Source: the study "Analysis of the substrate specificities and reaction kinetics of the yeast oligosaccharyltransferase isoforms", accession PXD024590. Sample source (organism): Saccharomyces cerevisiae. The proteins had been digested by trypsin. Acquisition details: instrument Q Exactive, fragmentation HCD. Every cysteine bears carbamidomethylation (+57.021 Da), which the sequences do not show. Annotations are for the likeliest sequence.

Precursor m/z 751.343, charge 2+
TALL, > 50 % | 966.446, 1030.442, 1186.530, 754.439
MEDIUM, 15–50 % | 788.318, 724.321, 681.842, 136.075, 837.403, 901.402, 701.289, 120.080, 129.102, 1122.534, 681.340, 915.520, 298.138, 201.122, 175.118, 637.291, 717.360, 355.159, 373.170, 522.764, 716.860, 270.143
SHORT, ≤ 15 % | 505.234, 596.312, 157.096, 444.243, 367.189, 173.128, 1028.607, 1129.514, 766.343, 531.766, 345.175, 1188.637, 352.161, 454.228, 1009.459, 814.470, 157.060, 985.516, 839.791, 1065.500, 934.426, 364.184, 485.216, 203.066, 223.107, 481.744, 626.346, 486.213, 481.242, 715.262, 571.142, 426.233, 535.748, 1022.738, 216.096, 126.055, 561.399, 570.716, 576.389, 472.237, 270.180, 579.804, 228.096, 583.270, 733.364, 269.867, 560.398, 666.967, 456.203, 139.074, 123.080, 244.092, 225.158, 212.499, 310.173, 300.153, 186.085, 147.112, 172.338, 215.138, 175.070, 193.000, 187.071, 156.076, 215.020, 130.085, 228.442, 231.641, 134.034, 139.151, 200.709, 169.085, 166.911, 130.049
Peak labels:
  175.118 y1
  485.216 y3
  701.289 y5
  788.318 y6
  901.402 y7
  1030.442 y8
  1129.514 y9
  1186.530 y10
  203.066 b2
  373.170 b4
  472.237 b5
  637.291 y5-CH4SO
  724.321 y6-CH4SO
  837.403 y7-CH4SO
  966.446 y8-CH4SO
  1122.534 y10-CH4SO
  298.138 b3-H2O
  355.159 b4-H2O
  454.228 b5-H2O
  583.270 b6-H2O
  175.070 a2
  345.175 a4
  444.243 a5
  270.180 int IGV
  136.075 imm(Y)
Interpretation: N[+0.9840]SIGVELSSEYM[+15.9949]R [very high, 99%]
PTMs: deamidation on N1 and oxidation on M12 | Molecular formula: C62H100N16O25S | Monoisotopic mass: 1500.6766 Da | Bond coverage: 9 of 12 | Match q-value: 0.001 | Species: Saccharomyces cerevisiae